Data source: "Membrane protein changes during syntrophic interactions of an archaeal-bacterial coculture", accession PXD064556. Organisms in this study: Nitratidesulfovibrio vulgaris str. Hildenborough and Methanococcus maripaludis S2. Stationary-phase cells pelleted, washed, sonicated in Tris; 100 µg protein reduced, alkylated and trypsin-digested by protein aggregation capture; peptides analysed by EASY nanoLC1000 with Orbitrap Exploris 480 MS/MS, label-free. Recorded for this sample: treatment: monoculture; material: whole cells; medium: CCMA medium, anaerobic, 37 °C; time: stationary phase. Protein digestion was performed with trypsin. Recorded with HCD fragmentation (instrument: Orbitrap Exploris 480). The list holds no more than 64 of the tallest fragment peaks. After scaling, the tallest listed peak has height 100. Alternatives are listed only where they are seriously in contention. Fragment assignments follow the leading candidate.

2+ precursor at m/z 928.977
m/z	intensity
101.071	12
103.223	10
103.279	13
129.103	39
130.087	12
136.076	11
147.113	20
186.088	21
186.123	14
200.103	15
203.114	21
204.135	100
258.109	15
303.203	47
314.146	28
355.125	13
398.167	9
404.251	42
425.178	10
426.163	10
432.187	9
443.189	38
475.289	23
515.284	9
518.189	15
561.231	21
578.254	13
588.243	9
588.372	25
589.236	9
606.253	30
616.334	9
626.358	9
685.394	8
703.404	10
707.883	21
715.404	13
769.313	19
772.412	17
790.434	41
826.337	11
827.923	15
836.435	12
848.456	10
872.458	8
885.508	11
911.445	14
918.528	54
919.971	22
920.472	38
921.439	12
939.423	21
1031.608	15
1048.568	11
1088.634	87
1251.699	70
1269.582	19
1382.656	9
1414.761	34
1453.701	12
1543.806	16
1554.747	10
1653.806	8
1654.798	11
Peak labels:
101.071 imm. Q
129.103 y1-H2O
130.087 y1-NH3
136.076 imm. Y
147.113 y1
186.088 b3
186.123 y2-H2O
200.103 internal AQ
204.135 y2
258.109 internal QE
303.203 y3
314.146 b4
404.251 y4
425.178 b5-H2O
426.163 b5-NH3
443.189 b5
475.289 y5
588.243 b6-H2O
588.372 y6
606.253 b6
626.358 y12++
685.394 y7-H2O
703.404 y7
707.883 y13++
769.313 b7
772.412 y14++
790.434 y8
826.337 b8
827.923 y15-NH3++
836.435 y15++
918.528 y9
919.971 precursor-H2O++
920.472 precursor-H2O++ 13C
939.423 b9
1031.608 y10
1088.634 y11
1251.699 y12
1269.582 b12
1382.656 b13
1414.761 y13
1453.701 b14
1543.806 y14
1554.747 b15
1653.806 b16
1654.798 b16 13C
Candidates:
1) GGAQEYYGIKSDLATVGK: very high
Modifications: none; Bond coverage: 15 of 17; Neutral mass: 1855.939 Da; Order not fixed by the main ion series: G1-A3